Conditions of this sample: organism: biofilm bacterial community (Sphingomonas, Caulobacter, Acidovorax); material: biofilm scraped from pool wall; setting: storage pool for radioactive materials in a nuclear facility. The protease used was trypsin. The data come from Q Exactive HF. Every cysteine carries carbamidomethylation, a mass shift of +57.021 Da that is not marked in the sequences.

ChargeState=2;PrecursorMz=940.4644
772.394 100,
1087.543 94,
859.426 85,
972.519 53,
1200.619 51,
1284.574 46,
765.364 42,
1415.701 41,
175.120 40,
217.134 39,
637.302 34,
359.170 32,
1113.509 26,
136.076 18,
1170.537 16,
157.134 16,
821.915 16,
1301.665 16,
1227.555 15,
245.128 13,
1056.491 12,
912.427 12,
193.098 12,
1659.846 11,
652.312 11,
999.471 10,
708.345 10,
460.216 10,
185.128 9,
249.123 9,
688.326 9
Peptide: GYPFNTLDLSPSGLQDR (high, 99%)
Mods: none
Elemental formula: C83H126N22O28
Intensity explained: 70%
Bond coverage: 9 of 16
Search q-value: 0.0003
Precursor neutral mass: 1878.914 Da
Residues whose order the peaks leave open: G1-Y2, P3-F4, P11-D16
Peak identities:
772.394 100 y7+,
1087.543 94 y10+,
859.426 85 y8+,
972.519 53 y9+,
1200.619 51 y11+,
1284.574 46 none,
765.364 42 none,
1415.701 41 y13+,
175.120 40 y1+,
217.134 39 internal PF-CO,
637.302 34 none,
359.170 32 internal PFN,
1113.509 26 none,
136.076 18 imm Y,
1170.537 16 none,
157.134 16 none,
821.915 16 y15-NH3++,
1301.665 16 y12+,
1227.555 15 none,
245.128 13 internal PF,
1056.491 12 none,
912.427 12 none,
193.098 12 a2+,
1659.846 11 y15+,
652.312 11 none,
999.471 10 none,
708.345 10 none,
460.216 10 internal PFNT,
185.128 9 none,
249.123 9 none,
688.326 9 internal PFNTLD